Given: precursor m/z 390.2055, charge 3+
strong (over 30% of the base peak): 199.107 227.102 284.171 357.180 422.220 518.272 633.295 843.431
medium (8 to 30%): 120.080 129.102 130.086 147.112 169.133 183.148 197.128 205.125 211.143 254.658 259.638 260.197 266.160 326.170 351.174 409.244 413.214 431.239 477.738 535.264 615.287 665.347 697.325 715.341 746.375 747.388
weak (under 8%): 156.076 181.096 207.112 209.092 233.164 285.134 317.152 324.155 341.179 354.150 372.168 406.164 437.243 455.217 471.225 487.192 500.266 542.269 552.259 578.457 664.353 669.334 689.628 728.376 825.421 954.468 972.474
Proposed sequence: VPEPIDSFHK
Confidence in the match: 99%
Modified residues: none
Precursor mass error: +1.9 ppm
Matched intensity: 81%
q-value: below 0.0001
Order taken from the database: none
Peaks accounted for: 120.08 is imm. F, 129.10 is y1-H2O+, 130.09 is y1-NH3+, 147.11 is y1+, 169.13 is a2+, 183.15 is int. PI-CO, 197.13 is b2+, 199.11 is int. PE-CO, 209.09 is int. PE-H2O, 211.14 is int. PI, 227.10 is int. PE, 259.64 is y4++, 266.16 is y2-H2O+, 284.17 is y2+, 285.13 is int. FH, 317.15 is y5++, 324.16 is int. PEP, 326.17 is b3+, 357.18 is y9+++, 372.17 is int. SFH, 413.21 is y7-H2O++, 422.22 is y7++, 431.24 is y3+, 477.74 is y8-H2O++, 487.19 is int. DSFH, 518.27 is y4+, 535.26 is y9++, 615.29 is y5-H2O+, 633.30 is y5+, 697.33 is int. PIDSFH, 728.38 is y6-H2O+, 746.38 is y6+, 825.42 is y7-H2O+, 843.43 is y7+, 954.47 is y8-H2O+, 972.47 is y8+

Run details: Material from Caenorhabditis elegans was analysed. Sample conditions: material: embryos; treatment: heat stress (26 °C); extract: GFP-Trap immunoprecipitation. Protein digestion was performed with trypsin. Instrument = Orbitrap Exploris 480; fragmentation = HCD.